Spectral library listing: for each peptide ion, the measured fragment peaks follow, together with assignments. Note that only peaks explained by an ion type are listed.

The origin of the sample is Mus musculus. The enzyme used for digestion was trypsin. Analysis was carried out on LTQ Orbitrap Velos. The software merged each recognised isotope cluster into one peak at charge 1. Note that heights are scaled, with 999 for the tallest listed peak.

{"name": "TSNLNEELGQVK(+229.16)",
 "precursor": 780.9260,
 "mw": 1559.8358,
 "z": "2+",
 "peaks": [[161.09,54,"a2"],[171.08,106,"b2-H2O"],[186.09,34,"internal GQ"],[189.09,100,"b2"],[200.14,144,"internal NL-CO"],[202.08,83,"internal SN"],[216.10,32,"internal NE-CO"],[226.08,22,"internal NE-H2O"],[228.13,137,"internal NL"],[230.17,361,"whole tag"],[244.09,146,"internal NE"],[259.09,26,"internal EE"],[275.14,24,"a3"],[285.12,140,"b3-H2O"],[286.10,36,"b3-NH3"],[303.13,249,"b3"],[315.17,25,"internal SNL"],[339.17,26,"internal LNE-H2O"],[355.12,42,"internal NEE-H2O"],[357.18,48,"internal LNE"],[373.14,101,"internal NEE"],[376.28,679,"y1"],[388.22,52,"a4"],[398.21,23,"b4-H2O"],[416.21,87,"b4"],[475.35,505,"y2"],[513.23,60,"b5-NH3"],[586.38,52,"y3-NH3"],[603.40,164,"y3"],[642.27,45,"b6-NH3"],[643.40,60,"y4-NH3"],[660.43,999,"y4"],[773.51,497,"y5"],[884.54,54,"y6-H2O"],[902.55,303,"y6"],[1031.60,153,"y7"],[1127.62,76,"y8-H2O"],[1145.64,212,"y8"]]}
ID confidence: very high

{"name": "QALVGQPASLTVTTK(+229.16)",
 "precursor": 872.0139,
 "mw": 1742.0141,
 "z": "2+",
 "peaks": [[101.07,73,"a1"],[141.10,42,"internal PA-CO"],[157.10,22,"internal VG"],[169.10,63,"internal PA"],[172.11,157,"a2"],[182.09,133,"b2-H2O"],[183.08,44,"b2-NH3"],[185.17,86,"internal LV-CO"],[186.09,84,"internal GQ"],[200.10,523,"b2"],[201.12,31,"internal SL"],[213.16,84,"internal LV"],[230.17,999,"whole tag"],[238.12,40,"internal PAS-H2O"],[256.13,169,"internal PAS"],[285.16,81,"internal VGQ"],[285.20,52,"a3"],[295.18,147,"b3-H2O"],[296.16,175,"b3-NH3"],[313.19,676,"b3"],[341.22,46,"internal ALVG"],[376.28,369,"y1"],[394.25,47,"b4-H2O"],[395.23,87,"b4-NH3"],[412.26,49,"b4"],[452.25,140,"b5-NH3"],[469.27,29,"b5"],[470.26,49,"internal PASLT"],[477.33,179,"y2"],[578.37,423,"y3"],[677.44,194,"y4"],[778.49,415,"y5"],[891.57,85,"y6"],[978.61,162,"y7"],[1049.64,60,"y8"],[1146.69,624,"y9"],[1331.77,121,"y11"]]}
ID confidence: very high

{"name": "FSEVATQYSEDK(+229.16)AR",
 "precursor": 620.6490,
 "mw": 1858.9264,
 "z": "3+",
 "peaks": [[101.07,34,"imm Q"],[102.05,112,"imm E"],[120.08,999,"imm F"],[175.12,52,"y1"],[201.12,58,"internal EV-CO"],[207.11,300,"a2"],[217.10,201,"b2-H2O"],[229.12,31,"internal EV"],[230.11,28,"internal TQ"],[230.17,28,"whole tag"],[235.11,161,"b2"],[316.15,59,"internal SEV"],[346.14,263,"b3-H2O"],[359.72,24,"y4(2+)"],[364.15,168,"b3"],[387.19,25,"internal SEVA"],[435.23,29,"a4"],[463.22,19,"b4"],[603.42,114,"y3"],[655.34,15,"y9-NH3(2+)"],[690.37,53,"y10-H2O(2+)"],[934.52,102,"y6"],[1097.58,171,"y7"],[1208.62,39,"y8-NH3"],[1225.64,160,"y8"],[1326.69,408,"y9"],[1380.70,50,"y10-NH3"],[1397.72,852,"y10"],[1478.77,43,"y11-H2O"],[1496.79,410,"y11"],[1607.83,64,"y12-H2O"],[1625.84,342,"y12"],[1694.86,64,"y13-H2O"],[1712.87,372,"y13"]]}
ID confidence: very high

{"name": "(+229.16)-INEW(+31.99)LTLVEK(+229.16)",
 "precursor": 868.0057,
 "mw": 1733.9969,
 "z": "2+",
 "peaks": [[230.17,999,"whole tag"],[244.09,36,"internal NE"],[315.26,230,"a1"],[343.26,164,"b1"],[376.28,247,"y1"],[457.30,69,"b2"],[462.16,53,"internal NEW(+31.99)"],[505.32,202,"y2"],[558.35,57,"a3"],[575.25,33,"internal NEW(+31.99)L"],[586.34,78,"b3"],[604.39,144,"y3"],[717.47,107,"y4"],[776.41,117,"a4"],[804.41,200,"b4"],[818.52,151,"y5"],[889.50,53,"a5"],[917.50,83,"b5"],[931.61,48,"y6"],[990.55,31,"a6"],[1000.53,28,"b6-H2O"],[1001.51,28,"b6-NH3"],[1018.54,261,"b6"],[1113.62,62,"b7-H2O"],[1131.63,202,"b7"],[1230.69,54,"b8"],[1359.74,31,"b9"],[1392.77,46,"y9"],[1735.01,274,"p"]]}
ID confidence: high

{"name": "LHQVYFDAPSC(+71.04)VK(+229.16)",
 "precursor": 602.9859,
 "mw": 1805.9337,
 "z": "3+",
 "peaks": [[110.07,84,"imm H"],[120.08,266,"imm F"],[136.08,185,"imm Y"],[141.10,28,"internal AP-CO"],[157.10,124,"internal PS-CO"],[167.08,27,"internal PS-H2O"],[169.10,17,"internal AP"],[185.09,155,"internal PS"],[200.14,48,"internal QV-CO"],[223.16,44,"a2"],[228.13,55,"internal QV"],[230.17,75,"whole tag"],[233.14,13,"b2-H2O"],[251.15,388,"b2"],[263.10,114,"internal FD"],[266.13,78,"internal HQ"],[341.13,61,"internal PSC(+71.04)-H2O"],[359.14,69,"internal PSC(+71.04)"],[365.19,43,"internal HQV"],[368.72,22,"y4(2+)"],[376.28,999,"y1"],[379.21,395,"b3"],[426.17,65,"internal YFD"],[452.22,47,"b7(2+)"],[452.76,52,"y6(2+)"],[475.34,715,"y2"],[478.28,379,"b4"],[497.20,15,"internal YFDA"],[528.25,28,"internal HQVY"],[613.34,54,"a5"],[631.38,12,"y3-H2O"],[641.34,302,"b5"],[649.39,683,"y3"],[718.41,45,"y4-H2O"],[736.42,778,"y4"],[788.41,95,"b6"],[815.46,108,"y5-H2O"],[833.48,772,"y5"],[903.44,321,"b7"],[946.48,80,"a8"],[974.47,423,"b8"]]}
ID confidence: very high

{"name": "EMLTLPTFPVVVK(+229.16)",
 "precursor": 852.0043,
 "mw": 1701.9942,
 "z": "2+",
 "peaks": [[104.05,41,"imm M"],[120.08,219,"imm F"],[169.13,179,"internal PV-CO"],[171.11,59,"internal PT-CO"],[181.10,257,"internal PT-H2O"],[187.14,149,"internal LT-CO"],[197.13,486,"internal PV"],[199.11,121,"internal PT"],[215.14,212,"internal LT"],[217.13,60,"internal ML-CO"],[230.17,255,"whole tag"],[233.09,469,"a2"],[243.08,84,"b2-H2O"],[245.13,70,"internal ML"],[261.09,564,"b2"],[294.18,47,"internal TLP-H2O"],[296.20,160,"internal PVV"],[312.19,34,"internal TLP"],[346.18,181,"a3"],[356.16,108,"b3-H2O"],[374.17,165,"b3"],[376.27,457,"y1"],[457.21,250,"b4-H2O"],[475.22,160,"b4"],[475.34,494,"y2"],[542.29,102,"internal PTFPV"],[574.41,501,"y3"],[673.48,61,"y4"],[770.53,999,"y5"],[917.59,159,"y6"],[1018.64,54,"y7"],[1115.70,657,"y8"]]}
ID confidence: very high